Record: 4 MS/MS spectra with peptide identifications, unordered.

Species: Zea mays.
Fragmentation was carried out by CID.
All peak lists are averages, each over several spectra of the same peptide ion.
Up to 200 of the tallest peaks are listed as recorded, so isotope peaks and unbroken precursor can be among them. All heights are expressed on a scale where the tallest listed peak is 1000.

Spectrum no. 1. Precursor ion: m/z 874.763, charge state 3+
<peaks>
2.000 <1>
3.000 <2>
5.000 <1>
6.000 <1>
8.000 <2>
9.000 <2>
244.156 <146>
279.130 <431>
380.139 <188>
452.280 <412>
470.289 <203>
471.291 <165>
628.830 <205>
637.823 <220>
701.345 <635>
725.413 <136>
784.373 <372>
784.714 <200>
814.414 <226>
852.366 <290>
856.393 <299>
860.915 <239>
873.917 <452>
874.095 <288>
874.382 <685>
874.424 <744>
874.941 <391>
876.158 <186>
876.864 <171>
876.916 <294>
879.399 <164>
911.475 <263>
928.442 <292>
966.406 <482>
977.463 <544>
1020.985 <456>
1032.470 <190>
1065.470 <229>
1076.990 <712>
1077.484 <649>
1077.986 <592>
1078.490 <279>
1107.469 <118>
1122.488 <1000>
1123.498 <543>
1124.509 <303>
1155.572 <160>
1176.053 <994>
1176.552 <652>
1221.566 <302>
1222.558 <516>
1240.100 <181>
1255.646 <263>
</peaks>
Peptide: VVISAPSADAPM[Oxidation]FVVGVNENSYDPK (probable)
Modified residues: oxidation on M12
Calculated monoisotopic mass: 2621.2683 Da
Residues the ladder does not order: V1-A5, P6-A8, D9-A10, P11-M12, F13-V14, E19-K25
Assigned peaks: 452.280 b5-H2O; 470.289 b5; 725.413 b8; 852.366 y7; 856.393 y15^2; 911.475 b10; 966.406 y8; 1065.470 y9; 1076.990 y20^2; 1077.484 y20^2 M+1; 1077.986 y20^2 M+2; 1078.490 y20^2 M+3; 1122.488 y10; 1123.498 y10 M+1; 1124.509 y10 M+2; 1155.572 b12; 1221.566 y11

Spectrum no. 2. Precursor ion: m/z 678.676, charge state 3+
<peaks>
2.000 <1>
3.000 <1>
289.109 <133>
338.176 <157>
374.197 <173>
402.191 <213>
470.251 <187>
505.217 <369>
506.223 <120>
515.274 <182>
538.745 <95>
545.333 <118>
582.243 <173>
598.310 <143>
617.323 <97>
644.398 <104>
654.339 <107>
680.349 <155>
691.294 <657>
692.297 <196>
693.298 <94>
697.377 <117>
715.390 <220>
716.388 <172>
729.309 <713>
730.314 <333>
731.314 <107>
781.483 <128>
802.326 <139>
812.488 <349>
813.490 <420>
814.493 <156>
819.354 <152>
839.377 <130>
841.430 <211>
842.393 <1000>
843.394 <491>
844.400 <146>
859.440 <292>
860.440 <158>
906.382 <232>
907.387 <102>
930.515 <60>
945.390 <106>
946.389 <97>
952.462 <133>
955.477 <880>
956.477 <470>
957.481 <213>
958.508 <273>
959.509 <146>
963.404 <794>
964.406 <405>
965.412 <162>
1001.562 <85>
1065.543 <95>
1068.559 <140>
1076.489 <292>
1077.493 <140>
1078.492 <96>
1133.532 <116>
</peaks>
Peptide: VSSLTQVSGVLGSQWGDEGK (probable)
Modified residues: none
Calculated monoisotopic mass: 2033.0065 Da
From protein: Adenylosuccinate synthetase, chloroplastic (PURA, O24578)
Position in protein: 56-75
Residues the ladder does not order: V1-V7, S8-G9, G16-K20
Assigned peaks: 470.251 b5-H2O; 505.217 y5; 506.223 y5 M+1; 538.745 y10^2; 598.310 b6-H2O; 691.294 y6; 692.297 y6 M+1; 693.298 y6 M+2; 697.377 b7-H2O; 715.390 b7; 716.388 b7 M+1; 802.326 y7-NH3; 819.354 y7; 841.430 b9-H2O; 859.440 b9; 860.440 b9 M+1; 906.382 y8; 907.387 y8 M+1; 930.515 a10; 945.390 y9-H2O; 946.389 y9-H2O M+1; 958.508 b10; 959.509 b10 M+1; 963.404 y9; 964.406 y9 M+1; 965.412 y9 M+2; 1076.489 y10; 1077.493 y10 M+1; 1078.492 y10 M+2

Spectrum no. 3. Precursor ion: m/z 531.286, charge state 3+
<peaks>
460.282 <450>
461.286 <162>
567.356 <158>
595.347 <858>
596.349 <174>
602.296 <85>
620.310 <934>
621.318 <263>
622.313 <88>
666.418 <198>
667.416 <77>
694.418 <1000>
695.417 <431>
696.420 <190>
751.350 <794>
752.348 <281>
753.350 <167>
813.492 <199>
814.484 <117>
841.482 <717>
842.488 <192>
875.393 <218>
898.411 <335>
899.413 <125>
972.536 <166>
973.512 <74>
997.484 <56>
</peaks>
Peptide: VRPLEVFMC[Carbamidomethyl]SVVR (probable)
Modified residues: carbamidomethylation on C9
Calculated monoisotopic mass: 1590.8374 Da
Residues the ladder does not order: V1-E5, S10-R13
Assigned peaks: 460.282 y4; 461.286 y4 M+1; 567.356 a5; 595.347 b5; 596.349 b5 M+1; 602.296 y5-H2O; 620.310 y5; 621.318 y5 M+1; 622.313 y5 M+2; 666.418 a6; 667.416 a6 M+1; 694.418 b6; 695.417 b6 M+1; 696.420 b6 M+2; 751.350 y6; 752.348 y6 M+1; 753.350 y6 M+2; 813.492 a7; 814.484 a7 M+1; 841.482 b7; 842.488 b7 M+1; 898.411 y7; 899.413 y7 M+1; 997.484 y8

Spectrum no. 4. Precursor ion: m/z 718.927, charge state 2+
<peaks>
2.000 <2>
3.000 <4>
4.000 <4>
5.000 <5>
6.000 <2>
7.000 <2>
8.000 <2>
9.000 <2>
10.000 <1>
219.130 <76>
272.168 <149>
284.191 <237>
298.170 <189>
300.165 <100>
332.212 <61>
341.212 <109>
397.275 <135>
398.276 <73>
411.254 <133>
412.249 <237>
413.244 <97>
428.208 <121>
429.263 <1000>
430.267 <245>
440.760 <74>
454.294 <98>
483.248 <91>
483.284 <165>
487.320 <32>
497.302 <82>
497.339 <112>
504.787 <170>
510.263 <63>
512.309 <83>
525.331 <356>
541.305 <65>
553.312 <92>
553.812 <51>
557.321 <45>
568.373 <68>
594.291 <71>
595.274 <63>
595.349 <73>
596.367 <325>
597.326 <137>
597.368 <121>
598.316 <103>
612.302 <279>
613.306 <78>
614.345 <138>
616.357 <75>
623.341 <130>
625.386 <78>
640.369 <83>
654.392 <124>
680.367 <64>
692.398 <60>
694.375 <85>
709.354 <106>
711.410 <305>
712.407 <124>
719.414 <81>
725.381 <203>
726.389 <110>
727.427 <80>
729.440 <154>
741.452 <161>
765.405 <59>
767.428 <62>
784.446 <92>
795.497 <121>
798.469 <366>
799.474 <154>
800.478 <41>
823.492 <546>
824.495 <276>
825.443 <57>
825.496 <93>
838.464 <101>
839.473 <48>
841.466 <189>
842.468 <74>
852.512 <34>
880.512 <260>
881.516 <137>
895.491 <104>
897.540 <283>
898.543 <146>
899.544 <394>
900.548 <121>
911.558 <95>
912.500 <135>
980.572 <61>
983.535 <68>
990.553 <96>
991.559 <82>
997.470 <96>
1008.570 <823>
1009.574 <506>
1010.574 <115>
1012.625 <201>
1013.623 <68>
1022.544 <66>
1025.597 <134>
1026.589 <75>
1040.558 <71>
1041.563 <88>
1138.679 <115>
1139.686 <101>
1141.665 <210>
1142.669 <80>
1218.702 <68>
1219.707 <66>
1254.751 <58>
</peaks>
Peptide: VAILGAAGGIGQPLSL (confident)
Modified residues: none
Calculated monoisotopic mass: 1435.8399 Da
Residues the ladder does not order: V1-I3, S15-L16
Assigned peaks: 219.130 y2; 284.191 b3; 298.170 internal-PLS; 332.212 y3; 397.275 b4; 398.276 b4 M+1; 411.254 y4-H2O; 429.263 y4; 430.267 y4 M+1; 454.294 b5; 497.339 a6; 525.331 b6; 557.321 y5; 568.373 a7; 596.367 b7; 597.368 b7 M+1; 614.345 y6; 692.398 b9-H2O; 727.427 y7; 784.446 y8; 795.497 a10; 823.492 b10; 824.495 b10 M+1; 825.496 b10 M+2; 841.466 y9; 842.468 y9 M+1; 852.512 a11; 880.512 b11; 881.516 b11 M+1; 912.500 y10; 980.572 a12; 983.535 y11; 990.553 b12-H2O; 991.559 b12-H2O M+1; 1008.570 b12; 1009.574 b12 M+1; 1010.574 b12 M+2; 1022.544 y12-H2O; 1040.558 y12; 1041.563 y12 M+1; 1218.702 b14; 1219.707 b14 M+1